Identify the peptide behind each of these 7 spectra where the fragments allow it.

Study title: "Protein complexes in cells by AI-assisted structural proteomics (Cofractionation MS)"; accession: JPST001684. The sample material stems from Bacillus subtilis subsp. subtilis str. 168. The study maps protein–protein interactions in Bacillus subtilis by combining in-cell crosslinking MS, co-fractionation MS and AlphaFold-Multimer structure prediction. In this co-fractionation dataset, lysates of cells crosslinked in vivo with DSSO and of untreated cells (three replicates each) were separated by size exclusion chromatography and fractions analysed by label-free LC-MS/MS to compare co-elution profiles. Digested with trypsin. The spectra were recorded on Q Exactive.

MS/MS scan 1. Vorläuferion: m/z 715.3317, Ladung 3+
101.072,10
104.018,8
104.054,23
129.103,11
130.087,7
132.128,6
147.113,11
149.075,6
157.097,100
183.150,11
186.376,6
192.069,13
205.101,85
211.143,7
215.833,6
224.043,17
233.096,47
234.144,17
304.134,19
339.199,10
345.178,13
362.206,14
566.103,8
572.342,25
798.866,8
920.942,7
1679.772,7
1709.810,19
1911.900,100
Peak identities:
y1 147.113
y2 234.144
y3 362.206
y5 572.342
y14^2 798.866
y15 1709.810
y16^2 920.942
y17 1911.900
b2 233.096
b3 304.134
y1-H2O 129.103
y1-NH3 130.087
y3-NH3 345.178
a2 205.101
int(PI-CO) 183.150
int(PI) 211.143
Imm-Q 101.072
Imm-M 104.054
Top hit: TMAMLDRFGMDDSTPIQSK, probability 90%

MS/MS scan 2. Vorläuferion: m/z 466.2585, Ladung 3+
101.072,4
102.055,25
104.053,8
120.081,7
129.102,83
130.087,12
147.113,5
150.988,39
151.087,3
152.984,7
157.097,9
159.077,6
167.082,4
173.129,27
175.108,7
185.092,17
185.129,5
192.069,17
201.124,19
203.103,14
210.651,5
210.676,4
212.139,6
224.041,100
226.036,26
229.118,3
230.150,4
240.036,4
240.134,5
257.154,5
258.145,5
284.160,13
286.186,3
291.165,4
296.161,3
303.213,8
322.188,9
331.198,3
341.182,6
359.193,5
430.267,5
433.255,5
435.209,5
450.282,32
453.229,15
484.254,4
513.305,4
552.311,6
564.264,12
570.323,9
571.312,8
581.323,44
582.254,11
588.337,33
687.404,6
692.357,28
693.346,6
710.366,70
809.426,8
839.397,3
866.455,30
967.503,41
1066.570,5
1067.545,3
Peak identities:
y1 147.113
y2 303.213
y3 450.282
y4 581.323
y4^2 291.165
y5 710.366
y6 809.426
y7 866.455
y8 967.503
y8^2 484.254
y9 1066.570
b2 230.150
b3 331.198
b4 430.267
b6 588.337
b7 687.404
y1-H2O 129.102
y1-NH3 130.087
y2-NH3 286.186
y3-NH3 433.255
y5-H2O 692.357
y5-NH3 693.346
b2-H2O 212.139
b3-H2O^2 157.097
b5-H2O 513.305
b5-H2O^2 257.154
b6-H2O 570.323
b6-NH3 571.312
int(TG) 159.077
int(TV-CO) 173.129
int(TT-CO) 175.108
int(TT-H2O) 185.092
int(TV) 201.124
int(TT) 203.103
int(VE) 229.118
int(VTG-H2O) 240.134
int(VTG) 258.145
int(TVTG) 359.193
Imm-E 102.055
Imm-M 104.053
Imm-F 120.081
Top hit: KTTVTGVEMFRK, probability 99%

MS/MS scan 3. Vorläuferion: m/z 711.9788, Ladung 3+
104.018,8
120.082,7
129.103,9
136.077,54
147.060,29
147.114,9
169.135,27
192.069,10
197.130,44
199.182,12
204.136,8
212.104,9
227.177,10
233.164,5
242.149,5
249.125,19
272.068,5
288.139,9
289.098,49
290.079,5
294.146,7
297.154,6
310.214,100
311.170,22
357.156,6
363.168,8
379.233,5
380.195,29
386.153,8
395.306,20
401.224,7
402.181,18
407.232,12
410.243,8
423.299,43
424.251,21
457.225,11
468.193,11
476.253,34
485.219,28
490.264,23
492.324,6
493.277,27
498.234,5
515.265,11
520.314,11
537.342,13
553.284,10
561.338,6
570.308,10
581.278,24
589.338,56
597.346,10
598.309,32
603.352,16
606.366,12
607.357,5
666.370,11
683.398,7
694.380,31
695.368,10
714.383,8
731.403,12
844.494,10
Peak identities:
y1 147.114
y2 204.136
y5 490.264
y6 603.352
y7 731.403
y8 844.494
y1-H2O 129.103
y7-NH3 714.383
Imm-Y 136.077
Top hit: GAC[+71.0371]DADYC[+71.0371]DYALQIGQTGK, probability 90%

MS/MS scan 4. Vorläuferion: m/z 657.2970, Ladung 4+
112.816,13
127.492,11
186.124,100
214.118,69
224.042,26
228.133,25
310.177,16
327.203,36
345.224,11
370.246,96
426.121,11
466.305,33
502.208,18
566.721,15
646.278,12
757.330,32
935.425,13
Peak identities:
y3 345.224
y16^2 935.425
b6 757.330
b8^2 502.208
b9^2 566.721
Top hit: RYGHNEMDEPSTTQPM(ox)LYDAVR, probability 60%; alternatively another sequence or form, probability 40%

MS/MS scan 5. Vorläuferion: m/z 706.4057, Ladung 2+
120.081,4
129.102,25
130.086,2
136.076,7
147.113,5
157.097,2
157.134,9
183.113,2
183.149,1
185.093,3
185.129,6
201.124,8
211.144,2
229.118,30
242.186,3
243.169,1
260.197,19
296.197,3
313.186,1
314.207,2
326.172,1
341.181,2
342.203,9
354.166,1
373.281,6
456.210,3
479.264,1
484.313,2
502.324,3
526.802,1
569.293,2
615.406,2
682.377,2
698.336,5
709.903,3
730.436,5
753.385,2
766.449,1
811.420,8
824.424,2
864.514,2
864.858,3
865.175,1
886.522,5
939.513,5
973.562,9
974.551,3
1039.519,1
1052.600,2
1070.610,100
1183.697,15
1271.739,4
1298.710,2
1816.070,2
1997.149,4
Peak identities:
y2 260.197
y3 373.281
y4 502.324
y5 615.406
y6 730.436
y8 886.522
y9 973.562
y10 1070.610
y11 1183.697
y12 1298.710
b2 229.118
b3 342.203
b7 682.377
y2-H2O 242.186
y2-NH3 243.169
y4-H2O 484.313
y10-H2O 1052.600
y10-H2O^2 526.802
a2 201.124
a3 314.207
int(GV-CO) 129.102
int(GV) 157.097
int(LP-CO) 183.149
int(PS) 185.093
int(LP) 211.144
int(DLP) 326.172
int(PSGV) 341.181
int(PSGVD) 456.210
int(PSGVDI) 569.293
Top hit: LDLPSGVDIEIKL, probability 99%

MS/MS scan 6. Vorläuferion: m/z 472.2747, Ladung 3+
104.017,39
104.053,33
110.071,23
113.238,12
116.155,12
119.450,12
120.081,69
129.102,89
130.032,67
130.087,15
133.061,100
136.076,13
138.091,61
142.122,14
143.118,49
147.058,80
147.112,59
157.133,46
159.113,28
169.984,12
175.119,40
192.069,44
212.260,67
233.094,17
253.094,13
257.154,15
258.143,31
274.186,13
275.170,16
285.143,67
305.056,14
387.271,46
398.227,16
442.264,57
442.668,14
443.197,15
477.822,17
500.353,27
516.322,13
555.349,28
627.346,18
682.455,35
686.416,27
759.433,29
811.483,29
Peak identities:
y1 147.112
y2 275.170
y2^2 138.091
y6 686.416
b4 442.264
b5 555.349
y1-H2O 129.102
y1-NH3 130.087
y2-NH3 258.143
Top hit: KAELLC[+71.0371]GIQLQK, probability 90%

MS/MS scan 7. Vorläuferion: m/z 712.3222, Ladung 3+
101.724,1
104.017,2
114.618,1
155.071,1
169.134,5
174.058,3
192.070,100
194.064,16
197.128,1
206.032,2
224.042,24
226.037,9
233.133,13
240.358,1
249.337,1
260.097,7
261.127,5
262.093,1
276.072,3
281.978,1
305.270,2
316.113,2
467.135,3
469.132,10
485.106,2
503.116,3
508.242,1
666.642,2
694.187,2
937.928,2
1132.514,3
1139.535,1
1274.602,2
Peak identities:
y9 1132.514
y11 1274.602
y17^2 937.928
b2 261.127
b2-CH4SO 197.128
a2 233.133
Top hit: M(ox)LGEDEAVAAAVNEHYM(ox)PR, probability 60%; alternatively another sequence or form, probability 40%